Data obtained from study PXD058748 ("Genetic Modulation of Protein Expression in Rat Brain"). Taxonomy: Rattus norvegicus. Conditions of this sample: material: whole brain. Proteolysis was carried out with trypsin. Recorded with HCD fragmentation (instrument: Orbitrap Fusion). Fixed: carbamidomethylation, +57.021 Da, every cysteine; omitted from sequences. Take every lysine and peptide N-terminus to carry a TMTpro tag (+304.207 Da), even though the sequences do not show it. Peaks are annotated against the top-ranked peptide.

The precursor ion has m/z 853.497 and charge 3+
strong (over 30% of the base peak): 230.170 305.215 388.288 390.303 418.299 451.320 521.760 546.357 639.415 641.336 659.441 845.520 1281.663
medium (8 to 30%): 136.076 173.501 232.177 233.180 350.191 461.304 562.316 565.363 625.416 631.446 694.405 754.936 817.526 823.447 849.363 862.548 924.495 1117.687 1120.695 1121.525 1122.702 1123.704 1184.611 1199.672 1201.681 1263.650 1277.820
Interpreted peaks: 136.08 Y immonium, 305.22 intact tag, 390.30 a1, 418.30 b1, 451.32 y1, 546.36 b2, 565.36 y2, 631.45 a3, 639.42 b5 2+, 641.34 y8 2+, 659.44 b3, 694.41 y3, 817.53 a4, 823.45 y4, 845.52 b4, 924.50 y5, 1184.61 y7, 1263.65 y8-H2O, 1277.82 b5, 1281.66 y8
Proposed peptides:
  IQLWKPPYTEENK - 99%
PTMs: only the fixed ones
Molecular formula: C101[13C]21H191N21[15N]6O31
Share of listed intensity explained: 65%
Backbone bonds with an ion: 11 of 12
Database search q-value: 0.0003
Protein match: Negative regulator of ubiquitin-like proteins 1 (Nub1, A0ABK0LZ87)
Organism: Rattus norvegicus
Precursor neutral mass: 2557.469 Da